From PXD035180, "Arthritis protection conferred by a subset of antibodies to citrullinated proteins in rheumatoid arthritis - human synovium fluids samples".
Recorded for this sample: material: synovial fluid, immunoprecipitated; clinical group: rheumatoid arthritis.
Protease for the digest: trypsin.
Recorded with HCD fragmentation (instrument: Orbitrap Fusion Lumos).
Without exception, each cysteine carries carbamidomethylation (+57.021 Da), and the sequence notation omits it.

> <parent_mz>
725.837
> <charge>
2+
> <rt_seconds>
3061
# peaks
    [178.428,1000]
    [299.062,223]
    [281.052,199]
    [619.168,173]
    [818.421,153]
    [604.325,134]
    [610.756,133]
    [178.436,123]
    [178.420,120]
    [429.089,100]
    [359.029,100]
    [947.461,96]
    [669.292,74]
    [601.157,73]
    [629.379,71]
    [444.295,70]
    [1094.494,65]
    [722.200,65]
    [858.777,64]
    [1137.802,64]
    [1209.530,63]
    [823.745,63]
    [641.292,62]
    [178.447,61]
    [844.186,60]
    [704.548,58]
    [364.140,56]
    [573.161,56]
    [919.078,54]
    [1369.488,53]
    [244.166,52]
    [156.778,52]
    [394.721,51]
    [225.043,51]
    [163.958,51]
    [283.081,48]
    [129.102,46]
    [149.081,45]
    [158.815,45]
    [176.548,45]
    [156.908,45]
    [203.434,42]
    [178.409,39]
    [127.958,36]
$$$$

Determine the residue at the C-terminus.
V (valine).

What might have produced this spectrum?
#1 LGADM[Oxidation]EDVCGRLV | 99%

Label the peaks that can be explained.
444.295 (y4), 604.325 (y5), 610.756 (b11^2), 669.292 (y12^2), 818.421 (y7), 947.461 (y8), 1094.494 (y9), 1209.530 (y10)